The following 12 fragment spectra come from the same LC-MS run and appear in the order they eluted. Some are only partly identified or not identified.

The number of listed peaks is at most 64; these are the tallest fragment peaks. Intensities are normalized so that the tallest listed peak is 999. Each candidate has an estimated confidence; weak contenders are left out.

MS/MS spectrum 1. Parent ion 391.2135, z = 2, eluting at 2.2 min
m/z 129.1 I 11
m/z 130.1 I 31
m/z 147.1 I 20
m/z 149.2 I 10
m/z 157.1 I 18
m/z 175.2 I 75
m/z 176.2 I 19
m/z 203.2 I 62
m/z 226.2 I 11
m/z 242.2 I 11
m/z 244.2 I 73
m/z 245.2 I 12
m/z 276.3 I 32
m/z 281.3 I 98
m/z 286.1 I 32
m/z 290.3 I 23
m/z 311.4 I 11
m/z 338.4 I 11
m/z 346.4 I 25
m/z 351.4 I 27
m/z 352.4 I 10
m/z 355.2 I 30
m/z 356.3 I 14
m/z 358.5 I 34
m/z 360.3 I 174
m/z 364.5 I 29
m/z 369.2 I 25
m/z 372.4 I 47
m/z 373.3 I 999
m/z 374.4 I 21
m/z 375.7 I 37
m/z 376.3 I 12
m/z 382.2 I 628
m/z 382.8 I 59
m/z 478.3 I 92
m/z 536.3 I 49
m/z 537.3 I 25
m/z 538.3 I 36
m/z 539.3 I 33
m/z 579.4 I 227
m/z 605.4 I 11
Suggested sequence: TTTPHPK
Conf.: 0.55
Close rivals: other 0.45
Peaks accounted for:
  382.2 p-H2O++
  579.4 y5
  281.3 y5-H2O++
  478.3 y4
  175.2 a2
  244.2 y2
  203.2 b2
  538.3 b5
  276.3 a3
  286.1 b3-H2O
  130.1 y1-NH3
  290.3 y5++
  147.1 y1

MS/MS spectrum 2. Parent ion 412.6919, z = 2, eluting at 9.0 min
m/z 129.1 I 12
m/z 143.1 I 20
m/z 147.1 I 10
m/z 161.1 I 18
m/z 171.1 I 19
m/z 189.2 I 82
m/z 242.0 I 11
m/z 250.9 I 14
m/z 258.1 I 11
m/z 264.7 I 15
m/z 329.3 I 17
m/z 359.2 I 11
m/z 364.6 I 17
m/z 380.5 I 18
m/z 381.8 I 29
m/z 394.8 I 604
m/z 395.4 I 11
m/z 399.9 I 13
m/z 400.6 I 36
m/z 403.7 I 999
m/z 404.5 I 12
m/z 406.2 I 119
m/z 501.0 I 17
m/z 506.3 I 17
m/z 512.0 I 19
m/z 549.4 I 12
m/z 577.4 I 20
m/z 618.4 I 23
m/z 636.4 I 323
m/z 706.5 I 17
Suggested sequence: STSEWSK
Conf.: 0.60
Close rivals: other 0.40
Peaks accounted for:
  403.7 p-H2O++
  636.4 y5
  189.2 b2
  618.4 y5-H2O

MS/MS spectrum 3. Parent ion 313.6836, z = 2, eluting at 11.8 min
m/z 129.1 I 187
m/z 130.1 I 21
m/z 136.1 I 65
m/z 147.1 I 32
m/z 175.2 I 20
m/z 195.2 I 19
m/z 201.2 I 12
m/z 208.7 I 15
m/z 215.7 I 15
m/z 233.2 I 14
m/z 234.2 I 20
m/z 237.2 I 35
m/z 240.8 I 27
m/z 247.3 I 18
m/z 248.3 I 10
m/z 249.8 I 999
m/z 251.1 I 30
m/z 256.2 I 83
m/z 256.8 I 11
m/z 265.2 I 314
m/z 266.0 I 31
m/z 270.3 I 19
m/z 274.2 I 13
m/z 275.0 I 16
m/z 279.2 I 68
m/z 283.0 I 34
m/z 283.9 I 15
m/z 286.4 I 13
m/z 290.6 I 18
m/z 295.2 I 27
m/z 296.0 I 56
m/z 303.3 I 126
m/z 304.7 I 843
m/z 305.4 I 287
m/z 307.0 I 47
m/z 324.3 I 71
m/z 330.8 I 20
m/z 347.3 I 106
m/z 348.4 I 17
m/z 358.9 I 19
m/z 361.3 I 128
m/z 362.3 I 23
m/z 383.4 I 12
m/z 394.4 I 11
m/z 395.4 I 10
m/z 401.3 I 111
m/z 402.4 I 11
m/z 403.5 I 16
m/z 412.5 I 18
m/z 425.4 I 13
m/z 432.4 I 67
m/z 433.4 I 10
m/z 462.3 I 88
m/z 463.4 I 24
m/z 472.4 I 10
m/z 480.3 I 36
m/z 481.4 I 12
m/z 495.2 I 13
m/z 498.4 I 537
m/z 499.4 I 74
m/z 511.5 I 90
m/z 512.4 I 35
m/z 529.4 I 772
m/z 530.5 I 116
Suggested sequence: unknown

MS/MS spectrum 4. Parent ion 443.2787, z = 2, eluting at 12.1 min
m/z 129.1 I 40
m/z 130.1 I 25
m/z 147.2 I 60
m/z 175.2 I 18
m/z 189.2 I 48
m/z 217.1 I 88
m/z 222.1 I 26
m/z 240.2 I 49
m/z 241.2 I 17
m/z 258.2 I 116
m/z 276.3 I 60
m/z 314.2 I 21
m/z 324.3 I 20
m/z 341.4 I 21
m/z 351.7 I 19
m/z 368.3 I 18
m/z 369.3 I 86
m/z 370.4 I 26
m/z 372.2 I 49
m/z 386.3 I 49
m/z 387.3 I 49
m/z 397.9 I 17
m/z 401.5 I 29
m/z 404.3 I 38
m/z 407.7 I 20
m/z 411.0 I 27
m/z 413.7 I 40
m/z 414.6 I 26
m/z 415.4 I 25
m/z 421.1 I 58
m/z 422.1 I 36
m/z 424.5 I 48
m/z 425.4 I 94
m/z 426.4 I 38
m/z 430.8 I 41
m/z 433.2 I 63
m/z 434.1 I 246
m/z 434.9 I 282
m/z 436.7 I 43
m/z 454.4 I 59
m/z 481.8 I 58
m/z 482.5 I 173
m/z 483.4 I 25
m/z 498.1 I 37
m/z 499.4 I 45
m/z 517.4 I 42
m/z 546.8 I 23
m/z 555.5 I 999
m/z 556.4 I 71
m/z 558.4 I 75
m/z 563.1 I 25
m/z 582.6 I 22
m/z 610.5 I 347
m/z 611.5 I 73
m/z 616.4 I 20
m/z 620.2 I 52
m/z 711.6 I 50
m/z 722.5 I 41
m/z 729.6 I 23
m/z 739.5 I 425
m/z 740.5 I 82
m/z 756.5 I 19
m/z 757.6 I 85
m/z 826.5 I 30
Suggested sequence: RLVIQEK
Conf.: 0.95
Matched intensity: 41%
Order not shown by the fragments: none
Peaks accounted for:
  739.5 b6
  610.5 b5
  434.1 p-H2O++
  482.5 b4
  258.2 y2-H2O
  369.3 b3
  740.5 b6 M+1
  611.5 b5 M+1
  276.3 y2
  147.2 y1
  387.3 y3-NH3
  386.3 y3-H2O
  499.4 y4-H2O
  517.4 y4
  722.5 b6-NH3
  404.3 y3
  370.4 b3 M+1
  483.4 b4 M+1
  729.6 y6
  341.4 a3
  616.4 y5

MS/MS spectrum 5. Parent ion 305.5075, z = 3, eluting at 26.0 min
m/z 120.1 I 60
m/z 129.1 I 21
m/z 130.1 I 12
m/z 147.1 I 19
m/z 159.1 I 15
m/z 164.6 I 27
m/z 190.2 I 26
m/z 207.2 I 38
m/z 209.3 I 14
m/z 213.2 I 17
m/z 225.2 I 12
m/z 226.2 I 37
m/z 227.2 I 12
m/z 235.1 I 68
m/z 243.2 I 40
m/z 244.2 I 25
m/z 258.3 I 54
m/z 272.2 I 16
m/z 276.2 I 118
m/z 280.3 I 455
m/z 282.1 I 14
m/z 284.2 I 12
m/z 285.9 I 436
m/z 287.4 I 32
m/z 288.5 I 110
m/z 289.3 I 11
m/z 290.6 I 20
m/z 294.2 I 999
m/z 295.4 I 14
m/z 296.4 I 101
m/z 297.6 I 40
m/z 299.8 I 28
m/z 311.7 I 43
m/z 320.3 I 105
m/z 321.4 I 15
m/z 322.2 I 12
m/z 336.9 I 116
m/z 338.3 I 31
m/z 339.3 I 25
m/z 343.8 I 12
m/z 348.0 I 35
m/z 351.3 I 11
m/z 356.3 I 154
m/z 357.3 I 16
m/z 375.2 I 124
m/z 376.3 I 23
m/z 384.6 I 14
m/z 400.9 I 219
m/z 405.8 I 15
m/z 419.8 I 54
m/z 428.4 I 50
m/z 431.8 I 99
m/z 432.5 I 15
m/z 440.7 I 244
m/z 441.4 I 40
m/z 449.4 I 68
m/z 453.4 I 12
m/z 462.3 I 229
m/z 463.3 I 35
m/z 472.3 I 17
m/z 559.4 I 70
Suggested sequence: NKIPWEK
Conf.: 0.95
Matched intensity: 34%
Order not shown by the fragments: E6-K7
Peaks accounted for:
  280.3 y4++
  462.3 y3
  400.9 y6++
  356.3 b3
  276.2 y2
  336.9 y5++
  320.3 b5++
  559.4 y4
  243.2 b2
  226.2 b2-NH3
  463.3 y3 M+1
  338.3 b3-H2O
  357.3 b3 M+1

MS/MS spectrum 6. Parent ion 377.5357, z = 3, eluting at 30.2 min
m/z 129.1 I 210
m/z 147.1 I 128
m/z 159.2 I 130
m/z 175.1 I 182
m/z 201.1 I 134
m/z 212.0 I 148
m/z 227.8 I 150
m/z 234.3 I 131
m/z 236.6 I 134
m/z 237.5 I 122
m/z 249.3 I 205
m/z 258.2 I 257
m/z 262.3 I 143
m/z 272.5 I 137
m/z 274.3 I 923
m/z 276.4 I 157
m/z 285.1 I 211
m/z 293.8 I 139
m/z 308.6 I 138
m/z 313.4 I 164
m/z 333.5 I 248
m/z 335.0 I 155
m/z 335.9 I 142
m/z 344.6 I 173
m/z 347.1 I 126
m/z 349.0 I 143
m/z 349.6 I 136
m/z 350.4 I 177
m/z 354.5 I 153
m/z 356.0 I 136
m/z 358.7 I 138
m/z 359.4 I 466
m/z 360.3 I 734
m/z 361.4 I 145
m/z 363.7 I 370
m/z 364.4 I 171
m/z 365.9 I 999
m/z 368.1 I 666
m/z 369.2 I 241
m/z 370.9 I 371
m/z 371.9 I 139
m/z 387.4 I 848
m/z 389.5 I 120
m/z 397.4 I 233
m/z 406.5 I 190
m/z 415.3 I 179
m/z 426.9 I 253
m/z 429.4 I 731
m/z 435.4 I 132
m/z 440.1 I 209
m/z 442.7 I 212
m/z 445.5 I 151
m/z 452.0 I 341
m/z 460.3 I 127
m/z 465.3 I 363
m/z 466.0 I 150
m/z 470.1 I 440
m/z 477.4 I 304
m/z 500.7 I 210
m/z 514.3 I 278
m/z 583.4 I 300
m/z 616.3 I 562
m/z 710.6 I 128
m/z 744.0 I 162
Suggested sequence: not identified

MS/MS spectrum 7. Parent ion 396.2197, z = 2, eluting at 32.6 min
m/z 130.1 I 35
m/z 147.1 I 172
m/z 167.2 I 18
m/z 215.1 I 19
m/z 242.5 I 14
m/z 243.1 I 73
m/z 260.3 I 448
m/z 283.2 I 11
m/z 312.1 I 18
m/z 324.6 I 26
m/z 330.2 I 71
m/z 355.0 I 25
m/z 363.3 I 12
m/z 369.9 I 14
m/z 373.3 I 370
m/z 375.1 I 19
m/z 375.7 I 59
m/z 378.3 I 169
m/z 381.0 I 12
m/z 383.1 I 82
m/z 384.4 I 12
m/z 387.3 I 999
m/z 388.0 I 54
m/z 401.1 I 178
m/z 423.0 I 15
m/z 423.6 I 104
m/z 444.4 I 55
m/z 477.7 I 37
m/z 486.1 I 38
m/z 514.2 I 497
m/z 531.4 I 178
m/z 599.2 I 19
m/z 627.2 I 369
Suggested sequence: EMSALIK
Conf.: 0.95
Matched intensity: 61%
Order not shown by the fragments: E1-M2
Peaks accounted for:
  387.3 p-H2O++
  260.3 y2
  373.3 y3
  401.1 b4-H2O
  531.4 y5
  147.1 y1
  243.1 b2-H2O
  330.2 b3-H2O
  444.4 y4
  130.1 y1-NH3

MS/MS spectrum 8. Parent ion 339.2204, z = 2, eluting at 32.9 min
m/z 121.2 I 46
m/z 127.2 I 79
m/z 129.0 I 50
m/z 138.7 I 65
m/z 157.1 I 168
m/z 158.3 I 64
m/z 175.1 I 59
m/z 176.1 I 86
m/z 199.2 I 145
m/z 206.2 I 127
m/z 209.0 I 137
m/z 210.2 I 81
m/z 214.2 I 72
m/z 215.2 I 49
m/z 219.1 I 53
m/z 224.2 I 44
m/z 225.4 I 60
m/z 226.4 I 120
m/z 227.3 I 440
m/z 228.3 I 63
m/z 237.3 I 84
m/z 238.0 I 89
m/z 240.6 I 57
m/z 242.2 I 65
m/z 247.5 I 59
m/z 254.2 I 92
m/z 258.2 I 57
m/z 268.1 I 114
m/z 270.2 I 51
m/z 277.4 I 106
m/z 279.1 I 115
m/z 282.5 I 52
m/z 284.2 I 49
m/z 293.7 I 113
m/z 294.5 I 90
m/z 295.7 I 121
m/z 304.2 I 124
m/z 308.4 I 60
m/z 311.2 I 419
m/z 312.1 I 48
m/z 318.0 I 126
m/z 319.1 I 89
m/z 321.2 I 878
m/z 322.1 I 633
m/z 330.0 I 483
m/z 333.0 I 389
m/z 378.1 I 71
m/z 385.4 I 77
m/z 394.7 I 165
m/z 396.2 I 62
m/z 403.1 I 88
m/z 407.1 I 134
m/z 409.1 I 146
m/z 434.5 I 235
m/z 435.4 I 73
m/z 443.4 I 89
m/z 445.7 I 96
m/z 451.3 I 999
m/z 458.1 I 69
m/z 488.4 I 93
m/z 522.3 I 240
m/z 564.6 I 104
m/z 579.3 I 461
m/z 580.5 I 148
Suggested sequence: unassigned

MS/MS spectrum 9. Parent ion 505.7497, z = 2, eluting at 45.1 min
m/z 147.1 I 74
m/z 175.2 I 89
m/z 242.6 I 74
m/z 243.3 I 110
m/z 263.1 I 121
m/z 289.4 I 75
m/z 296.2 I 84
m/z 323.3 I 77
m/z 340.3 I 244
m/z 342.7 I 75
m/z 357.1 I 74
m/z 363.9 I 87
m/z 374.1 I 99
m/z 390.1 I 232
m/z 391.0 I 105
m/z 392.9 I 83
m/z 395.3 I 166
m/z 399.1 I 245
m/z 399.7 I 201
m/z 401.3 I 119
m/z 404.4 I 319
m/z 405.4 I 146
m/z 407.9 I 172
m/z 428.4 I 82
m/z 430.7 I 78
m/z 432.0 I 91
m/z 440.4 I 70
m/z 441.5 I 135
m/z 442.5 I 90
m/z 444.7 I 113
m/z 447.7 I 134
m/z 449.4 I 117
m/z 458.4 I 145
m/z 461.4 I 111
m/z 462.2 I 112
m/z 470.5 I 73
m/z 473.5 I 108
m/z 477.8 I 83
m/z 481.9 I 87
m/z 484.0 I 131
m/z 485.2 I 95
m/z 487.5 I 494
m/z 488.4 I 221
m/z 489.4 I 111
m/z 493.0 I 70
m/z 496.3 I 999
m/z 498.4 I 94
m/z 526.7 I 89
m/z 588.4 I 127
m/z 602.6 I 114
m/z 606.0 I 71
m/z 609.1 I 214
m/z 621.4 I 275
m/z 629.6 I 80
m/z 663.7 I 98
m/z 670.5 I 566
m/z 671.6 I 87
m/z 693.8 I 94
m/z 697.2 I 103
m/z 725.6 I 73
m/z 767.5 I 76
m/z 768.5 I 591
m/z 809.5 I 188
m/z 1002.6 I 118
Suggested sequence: no peptide assigned

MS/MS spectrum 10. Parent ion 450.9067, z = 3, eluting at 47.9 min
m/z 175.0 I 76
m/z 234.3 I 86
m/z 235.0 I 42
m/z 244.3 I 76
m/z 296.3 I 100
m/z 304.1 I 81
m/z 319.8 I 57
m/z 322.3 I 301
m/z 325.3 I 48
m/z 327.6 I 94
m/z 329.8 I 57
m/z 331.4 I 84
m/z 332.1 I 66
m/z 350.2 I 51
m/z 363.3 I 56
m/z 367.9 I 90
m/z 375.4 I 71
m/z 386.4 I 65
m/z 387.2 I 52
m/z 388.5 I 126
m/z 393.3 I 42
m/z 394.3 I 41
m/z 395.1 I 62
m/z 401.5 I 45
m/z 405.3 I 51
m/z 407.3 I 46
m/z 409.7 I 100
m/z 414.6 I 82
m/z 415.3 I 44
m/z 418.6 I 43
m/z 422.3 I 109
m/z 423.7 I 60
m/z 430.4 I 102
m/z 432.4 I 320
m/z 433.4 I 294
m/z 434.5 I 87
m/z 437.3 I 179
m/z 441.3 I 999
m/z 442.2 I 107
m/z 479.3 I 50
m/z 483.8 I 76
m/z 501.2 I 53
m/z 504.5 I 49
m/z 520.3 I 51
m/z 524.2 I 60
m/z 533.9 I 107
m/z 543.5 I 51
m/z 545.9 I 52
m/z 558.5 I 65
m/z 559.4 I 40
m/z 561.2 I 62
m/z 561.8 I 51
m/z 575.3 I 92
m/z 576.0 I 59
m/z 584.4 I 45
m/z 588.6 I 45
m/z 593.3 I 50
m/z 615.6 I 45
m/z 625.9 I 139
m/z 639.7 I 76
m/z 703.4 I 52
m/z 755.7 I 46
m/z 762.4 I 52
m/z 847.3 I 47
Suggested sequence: no reliable match

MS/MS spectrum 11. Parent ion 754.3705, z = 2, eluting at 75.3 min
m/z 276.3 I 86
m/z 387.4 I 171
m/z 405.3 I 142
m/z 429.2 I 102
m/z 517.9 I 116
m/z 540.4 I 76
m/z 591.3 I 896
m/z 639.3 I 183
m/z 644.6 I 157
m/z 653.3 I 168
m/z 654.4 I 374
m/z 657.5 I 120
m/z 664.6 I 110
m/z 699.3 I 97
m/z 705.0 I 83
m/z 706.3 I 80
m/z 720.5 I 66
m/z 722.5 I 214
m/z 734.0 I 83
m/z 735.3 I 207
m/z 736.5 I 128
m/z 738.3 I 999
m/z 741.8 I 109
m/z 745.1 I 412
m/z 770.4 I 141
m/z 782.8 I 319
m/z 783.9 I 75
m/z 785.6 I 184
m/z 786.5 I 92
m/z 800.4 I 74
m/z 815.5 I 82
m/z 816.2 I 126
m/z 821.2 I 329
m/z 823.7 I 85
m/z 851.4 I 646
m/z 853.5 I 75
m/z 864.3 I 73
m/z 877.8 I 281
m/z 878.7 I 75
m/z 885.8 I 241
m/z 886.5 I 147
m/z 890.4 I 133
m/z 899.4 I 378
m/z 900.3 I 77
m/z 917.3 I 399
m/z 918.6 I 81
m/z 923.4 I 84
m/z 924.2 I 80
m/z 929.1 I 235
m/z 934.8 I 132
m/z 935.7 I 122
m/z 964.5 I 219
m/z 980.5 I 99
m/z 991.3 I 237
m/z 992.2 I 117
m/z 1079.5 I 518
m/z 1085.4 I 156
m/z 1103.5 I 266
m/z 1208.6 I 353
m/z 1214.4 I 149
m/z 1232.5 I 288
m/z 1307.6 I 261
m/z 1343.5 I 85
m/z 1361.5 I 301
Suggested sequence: unassigned

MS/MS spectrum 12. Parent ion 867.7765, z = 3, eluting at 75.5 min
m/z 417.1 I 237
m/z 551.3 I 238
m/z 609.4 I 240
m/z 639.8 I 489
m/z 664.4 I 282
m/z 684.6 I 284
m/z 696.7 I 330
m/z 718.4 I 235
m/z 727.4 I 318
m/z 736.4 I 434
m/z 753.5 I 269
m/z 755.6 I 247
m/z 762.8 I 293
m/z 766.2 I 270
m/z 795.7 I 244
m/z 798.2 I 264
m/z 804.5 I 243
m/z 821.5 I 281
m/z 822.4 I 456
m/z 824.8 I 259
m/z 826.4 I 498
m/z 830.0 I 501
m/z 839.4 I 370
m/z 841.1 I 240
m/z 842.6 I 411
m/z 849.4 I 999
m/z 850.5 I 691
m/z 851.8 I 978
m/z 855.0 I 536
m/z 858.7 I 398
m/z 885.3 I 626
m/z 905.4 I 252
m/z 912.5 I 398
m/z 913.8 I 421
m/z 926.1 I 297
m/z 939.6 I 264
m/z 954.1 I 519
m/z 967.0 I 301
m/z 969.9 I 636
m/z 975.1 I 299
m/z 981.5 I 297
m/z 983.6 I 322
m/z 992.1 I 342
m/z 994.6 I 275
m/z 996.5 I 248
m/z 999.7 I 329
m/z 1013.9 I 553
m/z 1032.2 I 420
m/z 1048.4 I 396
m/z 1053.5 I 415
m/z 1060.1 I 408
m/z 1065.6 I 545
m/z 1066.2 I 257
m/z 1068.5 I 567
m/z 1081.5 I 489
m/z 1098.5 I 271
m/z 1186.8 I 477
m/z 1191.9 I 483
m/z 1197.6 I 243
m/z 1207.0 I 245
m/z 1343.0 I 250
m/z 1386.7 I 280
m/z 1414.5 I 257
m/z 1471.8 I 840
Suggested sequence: no peptide assigned

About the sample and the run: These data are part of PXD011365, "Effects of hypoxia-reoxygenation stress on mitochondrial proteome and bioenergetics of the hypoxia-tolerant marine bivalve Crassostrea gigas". Source organism: Magallana gigas. The sample: material: gill mitochondria. Protein digestion was performed with trypsin. These are CID spectra. Fragment m/z values are accurate only to about 0.5.